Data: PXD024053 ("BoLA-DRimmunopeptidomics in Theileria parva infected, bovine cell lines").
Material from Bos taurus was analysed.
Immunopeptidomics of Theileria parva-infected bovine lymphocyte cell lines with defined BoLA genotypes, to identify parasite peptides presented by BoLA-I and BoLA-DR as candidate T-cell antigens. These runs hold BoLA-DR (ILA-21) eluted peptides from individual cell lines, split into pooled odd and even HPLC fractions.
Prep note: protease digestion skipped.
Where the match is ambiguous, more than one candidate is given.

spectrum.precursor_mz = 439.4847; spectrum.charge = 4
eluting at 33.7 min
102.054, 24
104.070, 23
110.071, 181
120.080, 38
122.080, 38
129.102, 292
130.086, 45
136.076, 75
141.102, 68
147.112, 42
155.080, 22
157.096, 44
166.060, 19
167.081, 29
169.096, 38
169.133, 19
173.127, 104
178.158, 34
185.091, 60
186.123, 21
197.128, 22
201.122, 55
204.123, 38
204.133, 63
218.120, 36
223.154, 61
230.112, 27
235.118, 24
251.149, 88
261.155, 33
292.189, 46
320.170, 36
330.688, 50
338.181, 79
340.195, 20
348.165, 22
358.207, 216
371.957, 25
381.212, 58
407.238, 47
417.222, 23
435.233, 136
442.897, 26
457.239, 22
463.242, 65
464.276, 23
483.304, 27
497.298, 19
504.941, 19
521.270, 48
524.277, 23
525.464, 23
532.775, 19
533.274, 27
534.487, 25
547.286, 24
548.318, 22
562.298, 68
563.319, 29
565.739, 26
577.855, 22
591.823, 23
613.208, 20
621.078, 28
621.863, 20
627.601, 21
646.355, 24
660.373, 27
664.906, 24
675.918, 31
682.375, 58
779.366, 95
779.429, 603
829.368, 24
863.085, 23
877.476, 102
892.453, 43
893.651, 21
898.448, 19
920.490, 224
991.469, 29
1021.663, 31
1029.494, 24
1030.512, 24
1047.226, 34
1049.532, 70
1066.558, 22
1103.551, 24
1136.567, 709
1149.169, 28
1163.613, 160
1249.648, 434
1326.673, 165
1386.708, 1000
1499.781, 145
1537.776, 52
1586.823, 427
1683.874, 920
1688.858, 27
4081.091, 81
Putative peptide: APSIHISESRGVYPGGK (99%)
Mods: none
Chemical formula: C77H123N23O24
Theoretical neutral mass: 1753.9111 Da
Precursor error: -0.8 ppm
Share of listed intensity explained: 66%
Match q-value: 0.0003
From protein: Phosphodiesterase (PDE8A, A0A3Q1M3R2)
Neutral mass: 1753.910 Da
Residues the ladder does not order: S9-V12
Ion assignments: 147.112 (y1); 204.133 (y2); 261.155 (y3); 358.207 (y4); 521.270 (y5); 920.490 (y9); 1049.532 (y10); 1136.567 (y11); 1249.648 (y12); 417.222 (y12 3+); 1386.708 (y13); 1499.781 (y14); 1586.823 (y15); 1683.874 (y16); 169.096 (b2); 129.102 (y1-H2O); 130.086 (y1-NH3); 186.123 (y2-H2O); 340.195 (y4-H2O); 141.102 (a2); 155.080 (internal PG); 157.096 (internal GV); 167.081 (internal PS-H2O); 173.127 (internal SI-CO); 185.091 (internal PS); 201.122 (internal SI); 223.154 (internal IH-CO); 251.149 (internal IH); 320.170 (internal SIH-H2O); 338.181 (internal SIH); 435.233 (internal PSIH); 548.318 (internal PSIHI); 102.054 (imm E); 110.071 (imm H); 136.076 (imm Y)